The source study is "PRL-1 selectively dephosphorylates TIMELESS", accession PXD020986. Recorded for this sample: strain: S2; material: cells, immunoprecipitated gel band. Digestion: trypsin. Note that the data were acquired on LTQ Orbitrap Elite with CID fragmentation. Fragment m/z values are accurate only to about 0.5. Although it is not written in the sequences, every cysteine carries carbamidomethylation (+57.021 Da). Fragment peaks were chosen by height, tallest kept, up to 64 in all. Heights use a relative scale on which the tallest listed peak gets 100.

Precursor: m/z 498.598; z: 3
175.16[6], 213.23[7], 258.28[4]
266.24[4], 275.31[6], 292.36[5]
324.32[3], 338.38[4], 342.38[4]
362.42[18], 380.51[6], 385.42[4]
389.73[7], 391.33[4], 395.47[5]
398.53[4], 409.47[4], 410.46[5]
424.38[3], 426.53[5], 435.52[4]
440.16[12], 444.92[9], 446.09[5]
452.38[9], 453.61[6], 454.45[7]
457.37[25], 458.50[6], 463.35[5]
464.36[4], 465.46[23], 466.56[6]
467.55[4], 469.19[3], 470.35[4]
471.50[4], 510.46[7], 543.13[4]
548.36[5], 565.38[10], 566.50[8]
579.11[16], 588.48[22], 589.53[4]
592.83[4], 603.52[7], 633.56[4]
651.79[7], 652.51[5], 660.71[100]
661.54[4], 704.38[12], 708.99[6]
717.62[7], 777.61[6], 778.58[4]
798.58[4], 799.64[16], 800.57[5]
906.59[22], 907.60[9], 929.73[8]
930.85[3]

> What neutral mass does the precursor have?
Result 1492.772 Da; calc: (m/z − 1.00728) × 3.

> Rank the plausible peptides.
SSYKVPDEILSQK
Certainty: 0.99
Other contenders: none

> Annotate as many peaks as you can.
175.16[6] b2, 213.23[7] ?, 258.28[4] ?
266.24[4] ?, 275.31[6] y2, 292.36[5] ?
324.32[3] ?, 338.38[4] b3, 342.38[4] ?
362.42[18] y3, 380.51[6] ?, 385.42[4] ?
389.73[7] ?, 391.33[4] ?, 395.47[5] ?
398.53[4] ?, 409.47[4] ?, 410.46[5] ?
424.38[3] ?, 426.53[5] ?, 435.52[4] ?
440.16[12] ?, 444.92[9] b8-H2O^2, 446.09[5] ?
452.38[9] ?, 453.61[6] ?, 454.45[7] ?
457.37[25] y4-H2O, 458.50[6] ?, 463.35[5] ?
464.36[4] ?, 465.46[23] y8^2, 466.56[6] ?
467.55[4] ?, 469.19[3] ?, 470.35[4] ?
471.50[4] ?, 510.46[7] ?, 543.13[4] ?
548.36[5] ?, 565.38[10] b5, 566.50[8] ?
579.11[16] y10^2, 588.48[22] y5, 589.53[4] y5 isotope
592.83[4] ?, 603.52[7] ?, 633.56[4] ?
651.79[7] ?, 652.51[5] ?, 660.71[100] y11^2
661.54[4] ?, 704.38[12] ?, 708.99[6] ?
717.62[7] y6, 777.61[6] b7, 778.58[4] ?
798.58[4] ?, 799.64[16] ?, 800.57[5] ?
906.59[22] b8, 907.60[9] b8 isotope, 929.73[8] y8
930.85[3] y8 isotope

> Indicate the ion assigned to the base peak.
m/z 660.71 is labelled y11^2, which refers to the last 11 residues (YKVPDEILSQK), charge 2+.